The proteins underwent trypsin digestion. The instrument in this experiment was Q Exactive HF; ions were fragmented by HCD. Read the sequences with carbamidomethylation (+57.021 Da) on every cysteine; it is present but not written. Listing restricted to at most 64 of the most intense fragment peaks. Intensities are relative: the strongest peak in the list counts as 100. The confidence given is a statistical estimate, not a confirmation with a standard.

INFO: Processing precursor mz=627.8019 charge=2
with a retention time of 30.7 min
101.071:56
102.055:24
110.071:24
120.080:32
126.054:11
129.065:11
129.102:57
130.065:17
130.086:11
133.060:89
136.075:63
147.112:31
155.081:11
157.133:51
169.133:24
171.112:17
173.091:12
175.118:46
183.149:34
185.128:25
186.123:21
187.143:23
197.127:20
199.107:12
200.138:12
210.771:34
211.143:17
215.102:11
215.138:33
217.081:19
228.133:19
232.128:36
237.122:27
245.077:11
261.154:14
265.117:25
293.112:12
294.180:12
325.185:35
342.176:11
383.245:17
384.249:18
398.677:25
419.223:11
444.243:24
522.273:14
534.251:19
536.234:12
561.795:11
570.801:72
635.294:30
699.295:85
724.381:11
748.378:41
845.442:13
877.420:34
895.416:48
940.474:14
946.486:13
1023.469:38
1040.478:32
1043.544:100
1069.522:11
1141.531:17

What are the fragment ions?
{"133.060": "y1", "232.128": "y2", "536.234": "b4", "699.295": "b5", "398.677": "b6++", "895.416": "b7", "1023.469": "b8", "215.102": "y2-NH3", "342.176": "y3-H2O", "325.185": "int(PVQ)", "101.071": "Imm-Q", "102.055": "Imm-E", "136.075": "Imm-Y"}

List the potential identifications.
KYEDYPVQVN, probability 0.99

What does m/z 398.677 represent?
The ion observed at m/z 398.677 is b6++. It represents the first 6 residues (KYEDYP), charge 2+.

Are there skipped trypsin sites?
The missed-cleavage count is 1, with no cut after K1.